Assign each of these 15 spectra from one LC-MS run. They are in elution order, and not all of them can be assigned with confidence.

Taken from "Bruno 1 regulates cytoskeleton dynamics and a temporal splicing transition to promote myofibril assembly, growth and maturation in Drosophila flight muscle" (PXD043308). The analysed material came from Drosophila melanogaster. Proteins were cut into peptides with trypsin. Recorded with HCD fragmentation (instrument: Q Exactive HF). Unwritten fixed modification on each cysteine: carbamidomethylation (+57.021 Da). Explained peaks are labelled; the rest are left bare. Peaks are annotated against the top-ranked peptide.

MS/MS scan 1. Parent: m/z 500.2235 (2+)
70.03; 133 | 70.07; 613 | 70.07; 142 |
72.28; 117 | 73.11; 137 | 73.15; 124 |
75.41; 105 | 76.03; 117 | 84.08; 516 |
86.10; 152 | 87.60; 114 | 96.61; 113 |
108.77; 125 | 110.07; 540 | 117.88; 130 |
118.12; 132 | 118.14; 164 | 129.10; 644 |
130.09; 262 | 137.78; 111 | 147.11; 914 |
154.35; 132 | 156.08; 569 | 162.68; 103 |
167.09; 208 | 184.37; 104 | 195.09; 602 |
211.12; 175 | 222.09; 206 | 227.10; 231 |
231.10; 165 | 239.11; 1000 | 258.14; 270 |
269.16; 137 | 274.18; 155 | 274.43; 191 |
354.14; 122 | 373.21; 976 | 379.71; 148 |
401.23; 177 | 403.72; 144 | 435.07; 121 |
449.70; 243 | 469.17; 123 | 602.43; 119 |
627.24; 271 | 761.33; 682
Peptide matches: unidentified
Observed mass: 998.432 Da

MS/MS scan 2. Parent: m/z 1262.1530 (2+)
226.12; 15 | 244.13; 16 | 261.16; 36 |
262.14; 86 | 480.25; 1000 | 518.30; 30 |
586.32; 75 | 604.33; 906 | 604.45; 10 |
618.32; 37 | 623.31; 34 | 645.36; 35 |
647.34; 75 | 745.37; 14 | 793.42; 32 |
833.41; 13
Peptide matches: none found
Observed mass: 2522.291 Da

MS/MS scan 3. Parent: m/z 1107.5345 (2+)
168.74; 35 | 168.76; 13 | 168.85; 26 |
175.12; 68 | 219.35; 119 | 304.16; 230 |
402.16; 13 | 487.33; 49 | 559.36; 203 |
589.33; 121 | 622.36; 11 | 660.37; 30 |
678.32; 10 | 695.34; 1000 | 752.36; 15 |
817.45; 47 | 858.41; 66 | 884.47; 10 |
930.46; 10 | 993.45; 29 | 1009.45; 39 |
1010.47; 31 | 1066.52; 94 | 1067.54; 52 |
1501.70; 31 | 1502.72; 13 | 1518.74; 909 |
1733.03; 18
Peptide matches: unassigned
Observed mass: 2213.054 Da

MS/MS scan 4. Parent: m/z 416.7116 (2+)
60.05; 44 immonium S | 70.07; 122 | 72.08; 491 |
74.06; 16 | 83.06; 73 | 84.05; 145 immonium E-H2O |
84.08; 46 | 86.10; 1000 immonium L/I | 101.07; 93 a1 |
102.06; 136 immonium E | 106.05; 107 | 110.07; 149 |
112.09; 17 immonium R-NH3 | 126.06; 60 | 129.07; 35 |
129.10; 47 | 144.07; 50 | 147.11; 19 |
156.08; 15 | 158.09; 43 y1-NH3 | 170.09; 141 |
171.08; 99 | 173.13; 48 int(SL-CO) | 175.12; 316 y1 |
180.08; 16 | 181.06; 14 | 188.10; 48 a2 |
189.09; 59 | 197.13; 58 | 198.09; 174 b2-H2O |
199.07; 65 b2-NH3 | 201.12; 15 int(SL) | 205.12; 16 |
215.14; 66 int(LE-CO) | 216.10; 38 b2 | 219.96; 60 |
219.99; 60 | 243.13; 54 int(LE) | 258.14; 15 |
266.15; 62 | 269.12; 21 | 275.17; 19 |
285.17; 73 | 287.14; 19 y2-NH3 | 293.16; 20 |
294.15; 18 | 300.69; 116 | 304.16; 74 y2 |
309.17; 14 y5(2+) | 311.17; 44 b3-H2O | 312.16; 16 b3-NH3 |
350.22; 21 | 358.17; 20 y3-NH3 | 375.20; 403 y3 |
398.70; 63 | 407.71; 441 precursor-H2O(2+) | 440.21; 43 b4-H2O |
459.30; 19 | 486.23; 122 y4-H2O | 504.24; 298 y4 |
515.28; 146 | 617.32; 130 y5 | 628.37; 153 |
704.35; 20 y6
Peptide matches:
* QSLEAER | 98%
PTMs: none | Monoisotopic mass: 831.4086 Da | Precursor error: +0.0 ppm | Intensity explained: 61% | Cleavages seen: 6 of 6 | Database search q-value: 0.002 | Observed mass: 831.409 Da

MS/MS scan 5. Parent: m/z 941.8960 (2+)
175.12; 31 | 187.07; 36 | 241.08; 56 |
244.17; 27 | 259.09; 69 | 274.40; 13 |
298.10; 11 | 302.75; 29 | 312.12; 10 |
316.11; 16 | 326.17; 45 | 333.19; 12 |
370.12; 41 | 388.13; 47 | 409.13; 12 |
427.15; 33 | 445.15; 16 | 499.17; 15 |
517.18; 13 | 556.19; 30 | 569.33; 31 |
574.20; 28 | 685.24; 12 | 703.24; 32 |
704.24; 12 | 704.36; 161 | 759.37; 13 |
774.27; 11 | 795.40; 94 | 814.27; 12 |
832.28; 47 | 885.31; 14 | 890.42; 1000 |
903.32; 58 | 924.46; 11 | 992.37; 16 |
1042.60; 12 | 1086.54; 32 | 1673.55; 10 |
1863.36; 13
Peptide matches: none found
Observed mass: 1881.777 Da

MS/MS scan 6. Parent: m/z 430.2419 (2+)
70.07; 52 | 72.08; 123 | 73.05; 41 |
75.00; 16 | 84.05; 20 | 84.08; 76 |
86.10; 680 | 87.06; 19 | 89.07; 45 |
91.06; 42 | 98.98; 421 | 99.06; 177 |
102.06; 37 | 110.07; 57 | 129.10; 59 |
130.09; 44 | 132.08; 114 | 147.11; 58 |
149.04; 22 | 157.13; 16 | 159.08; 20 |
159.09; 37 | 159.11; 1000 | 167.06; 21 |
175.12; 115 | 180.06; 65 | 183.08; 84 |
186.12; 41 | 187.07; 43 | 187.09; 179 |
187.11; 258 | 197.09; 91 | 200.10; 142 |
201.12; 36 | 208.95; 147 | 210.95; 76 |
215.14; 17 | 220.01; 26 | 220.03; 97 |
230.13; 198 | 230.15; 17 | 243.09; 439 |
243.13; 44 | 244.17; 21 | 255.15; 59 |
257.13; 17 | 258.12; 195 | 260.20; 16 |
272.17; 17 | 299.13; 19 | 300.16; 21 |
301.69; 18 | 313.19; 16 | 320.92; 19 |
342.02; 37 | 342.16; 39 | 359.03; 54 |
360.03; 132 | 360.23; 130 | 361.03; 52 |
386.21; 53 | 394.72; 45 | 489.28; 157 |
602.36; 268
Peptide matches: no peptide assigned
Observed mass: 858.469 Da

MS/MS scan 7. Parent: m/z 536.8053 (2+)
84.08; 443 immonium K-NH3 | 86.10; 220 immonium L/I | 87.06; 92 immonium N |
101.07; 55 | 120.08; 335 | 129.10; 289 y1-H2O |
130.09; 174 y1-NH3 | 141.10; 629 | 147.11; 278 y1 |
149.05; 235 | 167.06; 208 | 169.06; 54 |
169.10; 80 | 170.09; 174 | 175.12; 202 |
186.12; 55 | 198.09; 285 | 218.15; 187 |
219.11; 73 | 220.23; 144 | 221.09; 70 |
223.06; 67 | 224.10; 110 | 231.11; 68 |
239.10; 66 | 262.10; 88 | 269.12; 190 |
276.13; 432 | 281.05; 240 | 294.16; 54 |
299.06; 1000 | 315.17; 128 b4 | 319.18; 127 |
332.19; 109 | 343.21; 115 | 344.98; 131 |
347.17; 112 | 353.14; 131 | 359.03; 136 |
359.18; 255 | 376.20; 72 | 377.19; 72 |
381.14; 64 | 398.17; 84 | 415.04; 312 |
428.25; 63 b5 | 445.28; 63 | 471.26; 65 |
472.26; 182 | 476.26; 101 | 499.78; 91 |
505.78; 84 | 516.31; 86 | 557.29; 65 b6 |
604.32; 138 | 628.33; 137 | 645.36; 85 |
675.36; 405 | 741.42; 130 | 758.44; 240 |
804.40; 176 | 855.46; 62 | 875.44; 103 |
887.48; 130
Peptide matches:
* TAAAIERVNK | 25%
* LAELEGALQK as its M+1 isotope | 20%
* LTAAATAPQTK | 15%
* something else | 40%
Observed mass: 1071.596 Da

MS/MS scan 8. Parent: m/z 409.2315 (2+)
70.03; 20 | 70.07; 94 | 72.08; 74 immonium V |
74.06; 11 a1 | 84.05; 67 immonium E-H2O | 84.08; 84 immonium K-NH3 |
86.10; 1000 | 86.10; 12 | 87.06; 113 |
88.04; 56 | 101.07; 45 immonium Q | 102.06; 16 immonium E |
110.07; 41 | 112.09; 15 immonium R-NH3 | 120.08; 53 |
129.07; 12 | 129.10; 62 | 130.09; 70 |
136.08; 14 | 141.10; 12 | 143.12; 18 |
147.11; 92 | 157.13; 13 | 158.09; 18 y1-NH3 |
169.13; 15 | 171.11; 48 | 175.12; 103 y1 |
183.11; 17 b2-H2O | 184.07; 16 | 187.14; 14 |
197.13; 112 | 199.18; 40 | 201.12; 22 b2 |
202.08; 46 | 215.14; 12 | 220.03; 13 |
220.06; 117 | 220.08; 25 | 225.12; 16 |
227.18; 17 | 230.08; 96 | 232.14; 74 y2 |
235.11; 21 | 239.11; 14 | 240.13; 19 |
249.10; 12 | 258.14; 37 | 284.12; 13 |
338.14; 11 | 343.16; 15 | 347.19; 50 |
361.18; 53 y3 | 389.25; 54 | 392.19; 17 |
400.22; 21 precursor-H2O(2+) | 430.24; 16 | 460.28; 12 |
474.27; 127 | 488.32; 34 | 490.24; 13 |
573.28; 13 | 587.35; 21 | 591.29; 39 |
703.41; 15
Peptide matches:
* TVQKEGR | 50%
* something else | 50%
Observed mass: 816.448 Da
Probably co-isolated: LGSAVITR, 2+, precursor 408.75. Ions: b2 171.11, b3 258.14, y3 389.25, y4 488.32, y7 703.41

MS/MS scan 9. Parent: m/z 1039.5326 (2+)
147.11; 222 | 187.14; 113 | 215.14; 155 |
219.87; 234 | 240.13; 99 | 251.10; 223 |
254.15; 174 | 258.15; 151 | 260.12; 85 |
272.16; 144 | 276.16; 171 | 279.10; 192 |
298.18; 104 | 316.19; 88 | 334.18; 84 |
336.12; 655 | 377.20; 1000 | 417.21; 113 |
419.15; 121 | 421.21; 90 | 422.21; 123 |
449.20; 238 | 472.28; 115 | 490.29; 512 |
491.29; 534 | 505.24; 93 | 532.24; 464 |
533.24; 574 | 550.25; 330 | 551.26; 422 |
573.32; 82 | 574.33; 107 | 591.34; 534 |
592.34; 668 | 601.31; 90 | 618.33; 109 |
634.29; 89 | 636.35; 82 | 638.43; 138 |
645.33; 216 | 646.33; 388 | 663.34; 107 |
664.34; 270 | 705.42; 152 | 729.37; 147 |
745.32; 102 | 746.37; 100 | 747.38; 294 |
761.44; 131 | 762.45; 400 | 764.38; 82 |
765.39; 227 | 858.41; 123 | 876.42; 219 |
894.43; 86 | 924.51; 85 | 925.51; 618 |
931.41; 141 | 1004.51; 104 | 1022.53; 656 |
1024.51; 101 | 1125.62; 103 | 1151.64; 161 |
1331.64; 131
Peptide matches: no confident match
Observed mass: 2077.051 Da

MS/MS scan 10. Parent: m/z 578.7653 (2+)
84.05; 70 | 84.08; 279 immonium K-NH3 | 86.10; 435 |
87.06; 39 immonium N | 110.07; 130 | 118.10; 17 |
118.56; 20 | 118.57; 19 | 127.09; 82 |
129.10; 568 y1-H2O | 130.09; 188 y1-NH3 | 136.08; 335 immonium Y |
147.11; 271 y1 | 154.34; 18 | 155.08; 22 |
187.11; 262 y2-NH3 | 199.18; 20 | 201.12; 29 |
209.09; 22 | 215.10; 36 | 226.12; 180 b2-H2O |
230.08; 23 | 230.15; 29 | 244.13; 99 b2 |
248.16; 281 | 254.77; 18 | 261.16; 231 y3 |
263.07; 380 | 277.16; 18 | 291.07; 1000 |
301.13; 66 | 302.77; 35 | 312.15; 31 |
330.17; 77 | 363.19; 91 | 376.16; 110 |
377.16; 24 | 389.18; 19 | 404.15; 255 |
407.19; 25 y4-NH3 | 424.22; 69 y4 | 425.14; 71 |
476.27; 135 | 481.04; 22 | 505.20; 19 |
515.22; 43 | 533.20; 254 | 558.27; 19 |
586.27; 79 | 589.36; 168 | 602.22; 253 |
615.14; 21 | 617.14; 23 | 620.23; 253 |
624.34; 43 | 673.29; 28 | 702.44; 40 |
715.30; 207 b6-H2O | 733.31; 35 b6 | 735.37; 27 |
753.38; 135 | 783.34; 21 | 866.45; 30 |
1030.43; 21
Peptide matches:
* KDNDYPYGGK | 40%
* something else | 60%
Observed mass: 1155.516 Da
Probably co-isolated: DVYHASQNDLILDTK, 3+, precursor 577.96. Ions: b2 215.10, y2 248.16, y3 363.19, y4 476.27, b4 515.22, b5 586.27, y5 589.36, b6 673.29, b9 1030.43

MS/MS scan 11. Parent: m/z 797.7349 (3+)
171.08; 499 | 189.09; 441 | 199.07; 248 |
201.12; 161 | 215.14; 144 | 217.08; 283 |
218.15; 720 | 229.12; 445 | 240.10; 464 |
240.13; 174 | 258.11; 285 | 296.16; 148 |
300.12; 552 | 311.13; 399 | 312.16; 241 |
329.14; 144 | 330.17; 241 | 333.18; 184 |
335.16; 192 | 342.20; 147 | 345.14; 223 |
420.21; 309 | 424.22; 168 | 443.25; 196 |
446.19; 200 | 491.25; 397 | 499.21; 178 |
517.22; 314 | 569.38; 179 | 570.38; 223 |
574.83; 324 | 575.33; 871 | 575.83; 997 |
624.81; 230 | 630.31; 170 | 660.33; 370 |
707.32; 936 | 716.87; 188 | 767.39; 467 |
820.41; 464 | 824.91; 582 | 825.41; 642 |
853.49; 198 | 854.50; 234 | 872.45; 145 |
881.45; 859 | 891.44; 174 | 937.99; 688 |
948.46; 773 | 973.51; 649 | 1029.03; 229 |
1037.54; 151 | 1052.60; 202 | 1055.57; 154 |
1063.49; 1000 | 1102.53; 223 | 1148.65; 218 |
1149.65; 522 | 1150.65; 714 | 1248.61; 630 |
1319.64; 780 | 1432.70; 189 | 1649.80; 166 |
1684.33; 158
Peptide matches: no reliable match
Observed mass: 2390.183 Da

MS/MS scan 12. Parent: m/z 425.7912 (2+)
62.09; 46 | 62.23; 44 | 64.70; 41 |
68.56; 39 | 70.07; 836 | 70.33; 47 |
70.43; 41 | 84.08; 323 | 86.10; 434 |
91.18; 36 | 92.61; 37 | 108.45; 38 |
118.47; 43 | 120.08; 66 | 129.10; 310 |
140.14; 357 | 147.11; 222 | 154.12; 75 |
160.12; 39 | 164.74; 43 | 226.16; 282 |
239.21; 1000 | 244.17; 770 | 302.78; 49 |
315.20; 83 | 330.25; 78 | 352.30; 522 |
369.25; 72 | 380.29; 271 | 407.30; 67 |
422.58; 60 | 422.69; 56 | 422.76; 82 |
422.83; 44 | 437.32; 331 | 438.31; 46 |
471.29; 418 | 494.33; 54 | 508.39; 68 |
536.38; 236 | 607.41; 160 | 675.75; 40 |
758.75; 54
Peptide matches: no confident match
Observed mass: 849.568 Da

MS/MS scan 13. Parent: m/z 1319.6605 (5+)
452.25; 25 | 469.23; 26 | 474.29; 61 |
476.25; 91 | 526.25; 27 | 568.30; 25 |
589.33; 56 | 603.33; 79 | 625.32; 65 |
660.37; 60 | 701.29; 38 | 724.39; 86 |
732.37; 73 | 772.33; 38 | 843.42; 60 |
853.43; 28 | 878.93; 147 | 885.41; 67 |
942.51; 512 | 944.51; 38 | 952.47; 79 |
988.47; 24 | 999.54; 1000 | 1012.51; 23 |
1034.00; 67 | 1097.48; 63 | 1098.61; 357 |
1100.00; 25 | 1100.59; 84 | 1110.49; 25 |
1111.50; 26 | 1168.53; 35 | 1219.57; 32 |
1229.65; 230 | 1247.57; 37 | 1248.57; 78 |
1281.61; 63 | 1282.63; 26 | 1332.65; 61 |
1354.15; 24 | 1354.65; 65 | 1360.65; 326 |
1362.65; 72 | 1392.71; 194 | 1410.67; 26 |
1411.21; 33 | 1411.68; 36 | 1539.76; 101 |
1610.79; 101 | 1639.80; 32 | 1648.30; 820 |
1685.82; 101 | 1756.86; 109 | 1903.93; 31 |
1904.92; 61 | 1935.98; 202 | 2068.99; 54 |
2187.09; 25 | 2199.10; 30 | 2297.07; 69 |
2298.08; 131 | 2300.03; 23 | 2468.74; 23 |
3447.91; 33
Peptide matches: none found
Observed mass: 6593.266 Da

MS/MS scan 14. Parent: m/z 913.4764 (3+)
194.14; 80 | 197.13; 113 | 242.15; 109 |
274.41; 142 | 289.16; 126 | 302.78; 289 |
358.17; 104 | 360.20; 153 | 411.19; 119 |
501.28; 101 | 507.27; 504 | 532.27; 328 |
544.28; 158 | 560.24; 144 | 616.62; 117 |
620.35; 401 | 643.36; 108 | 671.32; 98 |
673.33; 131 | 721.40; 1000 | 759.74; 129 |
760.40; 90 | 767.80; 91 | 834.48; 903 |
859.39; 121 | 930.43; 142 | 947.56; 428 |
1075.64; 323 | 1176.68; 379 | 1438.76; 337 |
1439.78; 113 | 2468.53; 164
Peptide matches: unassigned
Observed mass: 2737.407 Da

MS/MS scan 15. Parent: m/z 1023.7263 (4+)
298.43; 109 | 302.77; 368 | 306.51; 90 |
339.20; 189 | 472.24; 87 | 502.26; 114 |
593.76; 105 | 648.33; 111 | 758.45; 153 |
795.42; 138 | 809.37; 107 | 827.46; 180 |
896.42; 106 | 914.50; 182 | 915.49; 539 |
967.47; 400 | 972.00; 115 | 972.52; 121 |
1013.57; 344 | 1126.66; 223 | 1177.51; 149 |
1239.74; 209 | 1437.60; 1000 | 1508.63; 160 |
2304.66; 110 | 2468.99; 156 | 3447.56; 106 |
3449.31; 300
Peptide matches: unidentified
Observed mass: 4090.876 Da